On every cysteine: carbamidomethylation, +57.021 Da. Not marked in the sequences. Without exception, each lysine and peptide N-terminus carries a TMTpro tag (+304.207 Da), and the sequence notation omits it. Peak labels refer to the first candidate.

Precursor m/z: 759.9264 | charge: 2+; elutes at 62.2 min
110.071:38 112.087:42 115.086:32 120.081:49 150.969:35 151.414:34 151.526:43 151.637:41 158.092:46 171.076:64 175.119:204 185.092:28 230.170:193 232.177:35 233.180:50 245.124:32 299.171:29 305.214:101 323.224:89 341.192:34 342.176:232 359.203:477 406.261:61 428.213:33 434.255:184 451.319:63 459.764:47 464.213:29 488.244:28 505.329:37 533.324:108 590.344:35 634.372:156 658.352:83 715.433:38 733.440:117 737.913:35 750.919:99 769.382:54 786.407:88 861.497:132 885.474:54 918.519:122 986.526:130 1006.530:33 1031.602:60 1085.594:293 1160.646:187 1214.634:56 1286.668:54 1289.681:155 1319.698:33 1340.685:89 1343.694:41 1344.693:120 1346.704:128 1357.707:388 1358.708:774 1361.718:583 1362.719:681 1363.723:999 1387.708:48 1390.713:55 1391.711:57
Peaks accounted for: y3 = 359.203, y10 = 1085.594, y3-NH3 = 342.176, y1 = 175.119, b8 = 1160.646, b1 = 434.255, b3 = 634.372, b5 = 861.497, y9 = 986.526, b6 = 918.519, b4 = 733.440, b2 = 533.324, tag ion = 305.214, parent-H2O++ = 750.919, y7 = 786.407, y6 = 658.352, a1 = 406.261, b7 = 1031.602, y7-NH3 = 769.382, y8 = 885.474, y1-NH3 = 158.092, imm. R-NH3 = 112.087, b4-H2O = 715.433, a2 = 505.329, y3-H2O = 341.192, QGLE internal = 428.213, y2-NH3 = 245.124, QGL internal = 299.171, y4 = 488.244
First choice: EVTVQGLEPSR
Match confidence: high, 99%
PTMs: only the fixed ones; Formula: C59[13C]7H112N16[15N]2O22; Monoisotopic mass: 1517.8374 Da; Precursor error: +0.5 ppm; Cleavages seen: 9 of 10; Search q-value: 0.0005; Protein match: Tenascin-X (TNXB, P22105); Position in protein: 3407-3417; Species: Homo sapiens; Residues whose order the peaks leave open: P9-S10

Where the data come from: Sampled organism(s): Homo sapiens. Proteolysis: trypsin. Fragment spectra were generated by HCD and measured on Orbitrap Exploris 480.